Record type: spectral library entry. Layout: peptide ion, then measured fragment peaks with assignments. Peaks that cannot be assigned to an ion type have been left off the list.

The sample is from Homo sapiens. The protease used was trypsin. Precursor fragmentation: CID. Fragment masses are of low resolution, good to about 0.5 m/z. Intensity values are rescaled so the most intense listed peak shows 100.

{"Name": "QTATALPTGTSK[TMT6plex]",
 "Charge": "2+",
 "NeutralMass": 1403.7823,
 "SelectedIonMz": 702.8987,
 "mz": [455.31, 456.21, 457.36, 463.36, 473.27, 568.32, 586.33, 587.31, 621.43, 694.09, 801.51, 819.54, 820.61, 932.58, 933.59, 942.56, 1003.63, 1004.69, 1029.60, 1104.77, 1105.72],
 "intensity": [2, 8, 2, 3, 2, 14, 14, 3, 3, 26, 4, 100, 28, 13, 4, 1, 5, 1, 1, 3, 1],
 "ion": ["b5-18", "b5-17", "b5-17 M+1", "y2", "b5", "b6-18", "b6", "b6 M+1", "y4", "parent-18^2", "y6-18", "y6", "y6 M+1", "y7", "y7 M+1", "b10", "y8", "y8 M+1", "b11", "y9", "y9 M+1"]}
Chance of being right: 99%

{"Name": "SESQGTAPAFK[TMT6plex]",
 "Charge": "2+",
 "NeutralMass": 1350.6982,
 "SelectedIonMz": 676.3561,
 "mz": [376.34, 377.40, 523.47, 572.25, 590.15, 623.98, 643.28, 661.30, 662.34, 667.59, 691.43, 692.42, 762.46, 763.49, 863.58, 920.63, 921.55, 958.47, 976.53],
 "intensity": [13, 5, 5, 4, 7, 10, 31, 33, 15, 47, 100, 58, 28, 12, 6, 11, 7, 3, 4],
 "ion": ["y1", "y1 M+1", "y2", "b6-18", "b6", "y10-18^2", "b7-18", "b7", "b7 M+1", "parent-18^2", "y4", "y4 M+1", "y5", "y5 M+1", "y6", "y7", "y7 M+1", "b10-18", "b10"]}
Chance of being right: 99%

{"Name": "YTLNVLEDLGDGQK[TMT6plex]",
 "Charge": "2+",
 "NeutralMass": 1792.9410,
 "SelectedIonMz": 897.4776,
 "mz": [376.33, 561.34, 562.41, 574.35, 591.38, 676.44, 686.38, 708.99, 733.41, 734.46, 765.61, 815.39, 833.37, 846.50, 847.53, 888.42, 930.50, 931.56, 948.51, 961.53, 962.51, 1043.62, 1044.55, 1045.56, 1061.62, 1062.56, 1072.56, 1090.59, 1091.50, 1100.50, 1118.66, 1203.64, 1204.67, 1233.64, 1234.66, 1290.66, 1302.83, 1400.82, 1418.73, 1419.80],
 "intensity": [28, 39, 8, 10, 10, 27, 9, 10, 100, 23, 12, 11, 14, 34, 9, 29, 7, 8, 12, 49, 15, 18, 20, 10, 28, 13, 11, 60, 15, 9, 13, 67, 22, 25, 7, 8, 11, 7, 33, 11],
 "ion": ["y1", "y3", "y3 M+1", "b5-17", "b5", "y4", "b6-18", "y11^2", "y5", "y5 M+1", "y12^2", "b7-18", "b7", "y6", "y6 M+1", "parent-18^2", "b8-18", "b8-17", "b8", "y7", "y7 M+1", "b9-18", "b9-17", "b9-17 M+1", "b9", "b9 M+1", "y8-18", "y8", "y8 M+1", "b10-18", "b10", "y9", "y9 M+1", "b11", "b11 M+1", "b12", "y10", "b13-18", "b13", "b13 M+1"]}
Chance of being right: 99%

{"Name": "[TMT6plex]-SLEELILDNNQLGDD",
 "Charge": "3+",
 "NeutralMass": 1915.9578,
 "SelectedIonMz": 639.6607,
 "mz": [249.10, 288.19, 306.10, 419.22, 457.86, 514.31, 661.29, 686.01, 688.32, 750.08, 757.34, 775.41, 797.66, 801.46, 802.54, 806.62, 835.15, 890.40, 891.59, 892.64, 914.60, 915.57, 1003.52, 1004.44, 1027.56, 1028.57, 1142.77],
 "intensity": [3, 4, 5, 9, 40, 19, 3, 7, 5, 32, 10, 3, 9, 15, 5, 100, 25, 13, 6, 37, 20, 6, 6, 3, 9, 4, 3],
 "ion": ["y2", "y3-18", "y3", "y4", "b6^2", "b7^2", "y6", "b10^2", "b4", "b11^2", "y7-18", "y7", "b12-18^2", "b5", "b5 M+1", "b12^2", "b13^2", "y8", "y8 M+1", "b14^2", "b6", "b6 M+1", "y9", "y9 M+1", "b7", "b7 M+1", "b8"]}
Chance of being right: 99%